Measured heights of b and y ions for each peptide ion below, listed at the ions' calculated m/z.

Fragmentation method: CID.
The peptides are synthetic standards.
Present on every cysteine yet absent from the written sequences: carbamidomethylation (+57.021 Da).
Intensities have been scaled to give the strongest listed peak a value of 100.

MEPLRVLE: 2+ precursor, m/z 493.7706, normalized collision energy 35
148.060 2 y1
258.661 1 y4++
261.090 42 b2
261.145 42 y2
314.168 1 b5++
358.143 1 b3
360.213 1 y3
363.702 79 b6++
363.729 79 y6++
420.244 11 b7++
428.250 1 y7++
471.227 1 b4
516.314 2 y4
627.328 2 b5
629.398 1 y5
726.397 100 b6
726.451 100 y6
839.481 8 b7
855.493 2 y7

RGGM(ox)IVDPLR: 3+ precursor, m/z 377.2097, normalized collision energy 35
136.079 1 b3++
175.119 3 y1
193.132 3 y3++
209.597 2 b4++
214.130 1 b2
250.645 7 y4++
266.139 6 b5++
271.151 1 b3
288.203 1 y2
300.179 6 y5++
315.673 100 b6++
356.721 2 y6++
373.187 1 b7++
385.256 17 y3
418.187 8 b4
421.713 1 b8++
430.239 1 y7++
478.255 1 b9++
487.260 1 y9++
500.283 97 y4
531.271 29 b5
599.351 6 y5
630.339 3 b6
712.435 1 y6
745.366 1 b7
842.419 1 b8

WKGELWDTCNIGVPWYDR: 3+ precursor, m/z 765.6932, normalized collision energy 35
227.108 1 y3++
251.126 1 b4++
290.146 1 y2
315.182 2 b2
368.674 22 y5++
372.203 1 b3
418.208 1 y6++
453.209 4 y3
458.222 1 b7++
501.246 2 b4
503.261 1 y8++
560.283 1 y9++
588.761 1 b9++
614.330 5 b5
639.289 5 y4
640.298 3 y10++
645.782 4 b10++
690.822 3 y11++
702.324 25 b11++
730.835 6 b12++
736.341 100 y5
748.335 3 y12++
780.369 19 b13++
800.409 6 b6
828.896 1 b14++
835.410 5 y6
841.375 2 y13++
892.431 53 y7
897.917 1 y14++
915.436 4 b7
921.935 1 b15++
962.438 1 y15++
990.949 2 y16++
1005.515 3 y8
1016.484 2 b8
1054.997 1 y17++
1060.980 2 b17++
1119.558 2 y9
1176.514 1 b9
1279.589 1 y10
1290.557 1 b10
1380.636 1 y11
1403.641 1 b11
1460.663 1 b12
1495.663 1 y12
1559.731 6 b13

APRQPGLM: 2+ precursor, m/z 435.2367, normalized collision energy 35
150.058 13 y1
169.097 2 b2
227.132 6 b4++
263.142 10 y2
304.169 7 b6++
320.164 2 y3
325.198 7 b3
360.711 100 b7++
399.718 31 y7++
417.217 32 y4
453.257 18 b4
545.275 3 y5
550.310 2 b5
607.331 17 b6
701.376 6 y6
720.415 45 b7
798.429 1 y7

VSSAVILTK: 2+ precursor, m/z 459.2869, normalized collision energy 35
147.113 1 y1
187.108 30 b2
248.160 6 y2
274.140 1 b3
287.202 1 y5++
322.721 1 y6++
345.177 5 b4
361.245 10 y3
366.237 7 y7++
409.753 2 y8++
444.245 7 b5
474.329 16 y4
557.329 5 b6
573.397 18 y5
644.434 11 y6
670.413 5 b7
731.466 100 y7
771.461 1 b8
818.498 20 y8

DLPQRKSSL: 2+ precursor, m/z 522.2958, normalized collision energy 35
219.134 1 y2
229.118 2 b2
295.685 1 y5++
306.166 1 y3
326.171 1 b3
359.714 1 y6++
369.716 1 b6++
408.240 100 y7++
413.233 4 b7++
434.261 2 y4
454.230 1 b4
456.749 3 b8++
464.782 75 y8++
590.362 3 y5
610.331 1 b5
718.421 3 y6
738.426 5 b6
815.473 20 y7
825.458 1 b7
912.490 1 b8